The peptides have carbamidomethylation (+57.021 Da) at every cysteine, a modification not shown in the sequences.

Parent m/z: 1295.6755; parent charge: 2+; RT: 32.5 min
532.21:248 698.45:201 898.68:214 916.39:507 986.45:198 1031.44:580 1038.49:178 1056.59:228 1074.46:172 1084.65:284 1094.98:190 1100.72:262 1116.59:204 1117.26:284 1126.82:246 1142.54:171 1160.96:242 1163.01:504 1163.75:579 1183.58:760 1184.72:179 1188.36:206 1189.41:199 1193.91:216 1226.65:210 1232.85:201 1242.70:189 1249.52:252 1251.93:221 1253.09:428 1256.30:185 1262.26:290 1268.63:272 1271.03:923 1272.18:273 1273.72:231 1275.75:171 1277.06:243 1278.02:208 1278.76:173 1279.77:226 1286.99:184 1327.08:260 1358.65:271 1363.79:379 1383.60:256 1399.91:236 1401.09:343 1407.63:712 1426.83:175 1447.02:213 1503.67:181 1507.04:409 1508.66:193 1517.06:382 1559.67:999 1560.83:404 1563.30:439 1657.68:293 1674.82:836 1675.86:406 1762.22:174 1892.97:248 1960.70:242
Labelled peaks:
- 532.21: y5
- 916.39: y9
- 1031.44: y10 +D
- 1407.63: y13 +FND
- 1892.97: y18
- 1160.96: y22^2+
- 698.45: b6
- 1084.65: b10
- 1183.58: b11 +V
- 1559.67: b14 +FND
- 1674.82: b15 +D
- 1426.83: b13-H2O
- 1657.68: b15-NH3
- 1056.59: a10
- 1184.72: b11 iso1
- 1560.83: b14 iso1
- 1675.86: b15 iso1
Proposed sequence: RLSEVLGTEVVFNDDGEVVGQVTK (highly likely)
Chemical formula: C112H184N30O40
Monoisotopic mass: 2589.3286 Da
Precursor mass error: +3.0 ppm
Matched intensity: 37%
Bond coverage: 7 of 23
Source protein: Phosphoglycerate kinase (pgk, A0ABT5URA6)
Position in protein: 79-102
Residues the ladder does not order: R1-L2, S3-L6, G7-V10, F12-D14, G16-V19, G20-K24

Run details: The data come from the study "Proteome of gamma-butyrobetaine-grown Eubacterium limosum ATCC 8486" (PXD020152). Species: Eubacterium limosum. Recorded for this sample: strain: ATCC 8486; genome: CP019962.1; material: cells; treatment: gamma-butyrobetaine as growth substrate; dose: 50 mM; medium: defined anaerobic low salt medium. Cleaved with trypsin. Mass spectrometer: Orbitrap Fusion. Fragments were measured at unit resolution, so match them within 0.5 m/z.